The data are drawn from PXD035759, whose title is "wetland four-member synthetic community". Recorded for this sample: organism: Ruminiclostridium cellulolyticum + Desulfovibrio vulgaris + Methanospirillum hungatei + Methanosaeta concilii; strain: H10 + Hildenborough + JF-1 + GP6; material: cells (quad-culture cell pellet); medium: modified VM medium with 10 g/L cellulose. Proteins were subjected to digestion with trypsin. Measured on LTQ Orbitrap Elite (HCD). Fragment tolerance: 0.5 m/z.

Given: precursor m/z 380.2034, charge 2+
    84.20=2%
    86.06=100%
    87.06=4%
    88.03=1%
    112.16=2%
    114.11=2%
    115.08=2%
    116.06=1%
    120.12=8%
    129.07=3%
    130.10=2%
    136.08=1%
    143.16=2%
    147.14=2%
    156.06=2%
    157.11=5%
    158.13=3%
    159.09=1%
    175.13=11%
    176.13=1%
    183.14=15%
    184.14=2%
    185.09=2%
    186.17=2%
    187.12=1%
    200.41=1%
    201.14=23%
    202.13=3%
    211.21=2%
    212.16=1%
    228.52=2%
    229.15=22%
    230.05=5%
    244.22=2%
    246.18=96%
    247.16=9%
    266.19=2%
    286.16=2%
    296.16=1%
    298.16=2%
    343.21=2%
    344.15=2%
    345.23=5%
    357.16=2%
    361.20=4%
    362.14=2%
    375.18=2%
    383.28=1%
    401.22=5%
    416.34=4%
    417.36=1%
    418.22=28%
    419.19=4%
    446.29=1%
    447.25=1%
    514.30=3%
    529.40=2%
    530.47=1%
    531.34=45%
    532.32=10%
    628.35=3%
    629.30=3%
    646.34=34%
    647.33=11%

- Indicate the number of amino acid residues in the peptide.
  7 residues.

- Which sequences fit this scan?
    LDIGDAR	0.99

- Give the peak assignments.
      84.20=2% [?]
    86.06=100% [?]
    87.06=4% [?]
    88.03=1% [?]
    112.16=2% [?]
    114.11=2% [?]
    115.08=2% [?]
    116.06=1% [?]
    120.12=8% [?]
    129.07=3% [?]
    130.10=2% [?]
    136.08=1% [?]
    143.16=2% [?]
    147.14=2% [?]
    156.06=2% [?]
    157.11=5% [y1-H2O]
    158.13=3% [?]
    159.09=1% [?]
    175.13=11% [y1]
    176.13=1% [?]
    183.14=15% [?]
    184.14=2% [?]
    185.09=2% [?]
    186.17=2% [?]
    187.12=1% [?]
    200.41=1% [?]
    201.14=23% [a2]
    202.13=3% [?]
    211.21=2% [?]
    212.16=1% [?]
    228.52=2% [?]
    229.15=22% [b2]
    230.05=5% [?]
    244.22=2% [?]
    246.18=96% [y2]
    247.16=9% [?]
    266.19=2% [y5++]
    286.16=2% [?]
    296.16=1% [?]
    298.16=2% [?]
    343.21=2% [?]
    344.15=2% [y3-NH3]
    345.23=5% [?]
    357.16=2% [?]
    361.20=4% [y3]
    362.14=2% [?]
    375.18=2% [?]
    383.28=1% [?]
    401.22=5% [y4-NH3]
    416.34=4% [?]
    417.36=1% [?]
    418.22=28% [y4]
    419.19=4% [y4 isotope]
    446.29=1% [?]
    447.25=1% [?]
    514.30=3% [?]
    529.40=2% [?]
    530.47=1% [?]
    531.34=45% [y5]
    532.32=10% [y5 isotope]
    628.35=3% [y6-H2O]
    629.30=3% [y6-NH3]
    646.34=34% [y6]
    647.33=11% [y6 isotope]

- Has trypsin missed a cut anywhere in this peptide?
  No.

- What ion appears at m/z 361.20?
  m/z: 361.20 | Ion: y3 | Description: the last 3 residues (DAR), charge 1+

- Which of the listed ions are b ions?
  b2.